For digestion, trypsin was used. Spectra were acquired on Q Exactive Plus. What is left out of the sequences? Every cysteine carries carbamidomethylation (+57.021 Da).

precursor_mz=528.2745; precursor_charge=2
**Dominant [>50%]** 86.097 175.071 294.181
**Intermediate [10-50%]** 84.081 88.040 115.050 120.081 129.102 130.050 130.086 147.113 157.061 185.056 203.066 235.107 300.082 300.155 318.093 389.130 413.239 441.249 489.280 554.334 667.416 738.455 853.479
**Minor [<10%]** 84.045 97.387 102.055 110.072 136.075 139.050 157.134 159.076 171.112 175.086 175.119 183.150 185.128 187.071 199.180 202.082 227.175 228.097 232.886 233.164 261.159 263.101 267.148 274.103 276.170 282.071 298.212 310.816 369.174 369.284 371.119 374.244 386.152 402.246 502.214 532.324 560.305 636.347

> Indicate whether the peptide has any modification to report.
None.

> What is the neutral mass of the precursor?
It comes to 1054.534 Da, via (m/z − 1.00728) × 2.

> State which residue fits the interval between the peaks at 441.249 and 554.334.
The match is leucine or isoleucine (L/I): gap 113.085, residue mass 113.084.

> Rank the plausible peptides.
{"DSDALLFFK": 0.99}

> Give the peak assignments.
147.113  y1
294.181  y2
441.249  y3
554.334  y4
667.416  y5
738.455  y6
853.479  y7
203.066  b2
318.093  b3
389.130  b4
502.214  b5
129.102  y1-H2O
130.086  y1-NH3
276.170  y2-H2O
185.056  b2-H2O
300.082  b3-H2O
371.119  b4-H2O
88.040  a1
175.071  a2
157.134  AL-CO internal
159.076  DA-CO internal
185.128  AL internal
187.071  DA internal
199.180  LL-CO internal
227.175  LL internal
233.164  LF-CO internal
261.159  LF internal
274.103  SDA internal
298.212  ALL internal
300.155  DAL internal
374.244  LLF internal
413.239  DALL internal
84.081  imm. K-NH3
86.097  imm. L/I
120.081  imm. F

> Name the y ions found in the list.
y1, y2, y3, y4, y5, y6 and y7.

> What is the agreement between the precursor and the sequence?
From the calculated m/z, 528.2740, an error of +0.9 ppm follows.

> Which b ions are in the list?
b2, b3, b4 and b5.

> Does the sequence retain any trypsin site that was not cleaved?
There are none.